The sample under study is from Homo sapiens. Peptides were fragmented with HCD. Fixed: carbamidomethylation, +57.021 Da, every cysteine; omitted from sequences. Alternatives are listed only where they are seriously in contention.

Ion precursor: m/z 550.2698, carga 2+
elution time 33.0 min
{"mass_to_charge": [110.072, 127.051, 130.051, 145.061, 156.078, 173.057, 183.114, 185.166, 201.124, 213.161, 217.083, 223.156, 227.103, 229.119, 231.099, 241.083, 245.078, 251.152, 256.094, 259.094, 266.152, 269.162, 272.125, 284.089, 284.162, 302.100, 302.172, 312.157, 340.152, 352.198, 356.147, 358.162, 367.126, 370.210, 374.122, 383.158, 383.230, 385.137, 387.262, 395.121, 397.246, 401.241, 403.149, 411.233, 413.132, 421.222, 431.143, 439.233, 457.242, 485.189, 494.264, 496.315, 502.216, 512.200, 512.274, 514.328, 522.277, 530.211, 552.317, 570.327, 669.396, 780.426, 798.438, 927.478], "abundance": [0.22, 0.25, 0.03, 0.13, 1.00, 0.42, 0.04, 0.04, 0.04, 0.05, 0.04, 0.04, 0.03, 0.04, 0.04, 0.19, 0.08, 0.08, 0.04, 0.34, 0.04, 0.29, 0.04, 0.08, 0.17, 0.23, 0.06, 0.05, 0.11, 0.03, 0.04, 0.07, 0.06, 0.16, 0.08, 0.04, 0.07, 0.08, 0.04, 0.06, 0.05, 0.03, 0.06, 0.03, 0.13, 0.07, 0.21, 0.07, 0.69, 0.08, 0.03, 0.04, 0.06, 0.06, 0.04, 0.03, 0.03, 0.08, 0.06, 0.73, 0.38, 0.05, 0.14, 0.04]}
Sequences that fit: {"GDEEVISTLH": 0.99}
Mods: none
Molecular formula: C46H74N12O19
Calculated monoisotopic mass: 1098.5193 Da
Precursor error: +5.2 ppm
Matched intensity: 84%
Source protein: DCC-interacting protein 13-beta (APPL2, Q8NEU8)
Protein's organism: Homo sapiens
Neutral mass: 1098.525 Da
Order not shown by the fragments: G1-D2
Ions assigned: 110.072 (Imm-H); 145.061 (a2); 156.078 (y1); 173.057 (b2); 183.114 (internal IS-H2O); 185.166 (internal VI-CO); 201.124 (internal IS); 213.161 (internal VI); 217.083 (internal DE-CO); 229.119 (internal EV); 231.099 (internal EE-CO); 241.083 (internal EE-H2O); 245.078 (internal DE); 251.152 (y2-H2O); 259.094 (internal EE); 269.162 (y2); 284.089 (b3-H2O); 284.162 (internal IST-H2O); 302.100 (b3); 302.172 (internal IST); 340.152 (internal EEV-H2O); 352.198 (y3-H2O); 358.162 (internal EEV); 370.210 (y3); 374.122 (internal DEE); 401.241 (internal VIST); 403.149 (a4); 413.132 (b4-H2O); 431.143 (b4); 439.233 (y4-H2O); 457.242 (y4); 502.216 (a5); 512.200 (b5-H2O); 530.211 (b5); 552.317 (y5-H2O); 570.327 (y5); 669.396 (y6); 780.426 (y7-H2O); 798.438 (y7); 927.478 (y8)